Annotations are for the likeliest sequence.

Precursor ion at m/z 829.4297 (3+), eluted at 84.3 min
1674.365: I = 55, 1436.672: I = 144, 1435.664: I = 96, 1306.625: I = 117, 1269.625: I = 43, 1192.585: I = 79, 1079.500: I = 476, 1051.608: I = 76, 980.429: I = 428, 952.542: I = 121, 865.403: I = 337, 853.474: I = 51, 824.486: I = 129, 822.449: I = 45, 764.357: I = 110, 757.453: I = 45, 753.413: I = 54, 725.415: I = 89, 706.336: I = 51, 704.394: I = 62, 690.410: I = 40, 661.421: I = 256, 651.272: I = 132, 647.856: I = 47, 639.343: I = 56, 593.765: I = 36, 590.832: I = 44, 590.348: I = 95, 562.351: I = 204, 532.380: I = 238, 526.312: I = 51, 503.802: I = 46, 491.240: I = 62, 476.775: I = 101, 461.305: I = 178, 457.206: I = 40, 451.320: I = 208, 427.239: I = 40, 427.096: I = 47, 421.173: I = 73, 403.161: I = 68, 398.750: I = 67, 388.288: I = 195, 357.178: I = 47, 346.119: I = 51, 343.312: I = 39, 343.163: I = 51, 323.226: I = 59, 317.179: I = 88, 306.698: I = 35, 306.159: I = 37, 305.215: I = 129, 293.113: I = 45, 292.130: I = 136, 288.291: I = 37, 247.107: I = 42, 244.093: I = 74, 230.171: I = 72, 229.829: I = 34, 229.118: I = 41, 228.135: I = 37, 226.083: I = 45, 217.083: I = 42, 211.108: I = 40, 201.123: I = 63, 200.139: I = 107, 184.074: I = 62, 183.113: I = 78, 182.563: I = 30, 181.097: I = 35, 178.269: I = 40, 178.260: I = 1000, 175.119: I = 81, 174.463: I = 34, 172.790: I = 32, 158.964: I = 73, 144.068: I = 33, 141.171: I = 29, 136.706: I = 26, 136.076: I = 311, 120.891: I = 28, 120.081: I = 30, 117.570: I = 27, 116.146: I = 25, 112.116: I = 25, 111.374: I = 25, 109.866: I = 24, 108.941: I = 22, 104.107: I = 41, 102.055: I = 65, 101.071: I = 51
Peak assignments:
imm(Q): 101.071
imm(E): 102.055
imm(Y): 136.076
y_1: 175.119
QV-28 internal: 200.139
VE-28 internal: 201.123
VE-18 internal: 211.108
DT internal: 217.083
EN-18 internal: 226.083
QV internal: 228.135
VE internal: 229.118
EN internal: 244.093
YQ internal: 292.130
EY internal: 293.113
whole tag: 305.215
y_2: 306.159
VEN internal: 343.163
C(cam)AN internal: 346.119
QVE internal: 357.178
EYQ-18 internal: 403.161
EYQ internal: 421.173
b_5(2+): 476.775
y_4: 491.240
b_6(2+): 526.312
b_2: 532.380
K(tmtpro)E internal: 562.351
b_7(2+): 590.832
b_8-17(2+): 639.343
b_8(2+): 647.856
y_5: 651.272
b_3: 661.421
b_9(2+): 704.394
K(tmtpro)EY internal: 725.415
y_6: 764.357
b_4: 824.486
K(tmtpro)EYQ internal: 853.474
y_7: 865.403
b_5: 952.542
y_8: 980.429
b_6: 1051.608
y_9: 1079.500
y_10: 1192.585
y_11: 1306.625
y_12: 1435.664
y_12 13C: 1436.672
Possible identities: {"VK(tmtpro)EYQVENIVDTLC(cam)ANMR": "99%"}
PTMs: a TMTpro tag on K2 and carbamidomethylation on C14
Elemental formula: C100[13C]7H177N27[15N]2O34S2
Calculated mass: 2485.2630 Da
Error: +1.7 ppm
Matched intensity: 60%
Bonds covered: 15 of 17
From protein: Cullin-associated NEDD8-dissociated protein 2 (Cand2, Q6ZQ73)
Protein's organism: Mus musculus
Neutral mass: 2485.267 Da

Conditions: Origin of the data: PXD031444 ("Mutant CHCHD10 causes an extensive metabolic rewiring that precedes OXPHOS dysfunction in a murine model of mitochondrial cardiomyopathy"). The sample was prepared from Mus musculus. The sample: material: heart. The proteins were cleaved with trypsin. Which instrument and fragmentation? Orbitrap Fusion Lumos and HCD.